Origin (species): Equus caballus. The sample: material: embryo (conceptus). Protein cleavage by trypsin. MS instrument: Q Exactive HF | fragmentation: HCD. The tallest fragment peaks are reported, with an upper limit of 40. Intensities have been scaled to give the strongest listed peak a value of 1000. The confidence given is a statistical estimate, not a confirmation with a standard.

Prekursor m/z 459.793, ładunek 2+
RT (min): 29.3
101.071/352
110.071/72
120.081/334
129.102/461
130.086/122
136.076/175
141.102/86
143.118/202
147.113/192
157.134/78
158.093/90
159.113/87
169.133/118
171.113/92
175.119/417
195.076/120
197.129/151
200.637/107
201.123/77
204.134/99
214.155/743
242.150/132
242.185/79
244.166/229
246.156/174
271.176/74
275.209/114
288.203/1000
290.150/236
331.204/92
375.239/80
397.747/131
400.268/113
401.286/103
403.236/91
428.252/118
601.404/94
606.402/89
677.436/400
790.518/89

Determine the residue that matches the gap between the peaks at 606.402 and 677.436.
Gap: 71.034 | Match: alanine (A) | Residue mass: 71.037

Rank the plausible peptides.
(cam)-ALAAFLKK
How sure: 85%
Runners-up: another sequence or form, 15%

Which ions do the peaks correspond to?
101.071 = a1, 120.081 = imm F, 129.102 = y1-H2O, 130.086 = y1-NH3, 147.113 = y1, 214.155 = a2, 242.150 = b2, 275.209 = y2, 290.150 = internal AAF, 403.236 = internal LAAF, 606.402 = y5, 677.436 = y6, 790.518 = y7

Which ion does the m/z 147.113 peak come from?
That's y1 at m/z 147.113, in other words the last residue (K), charge 1+.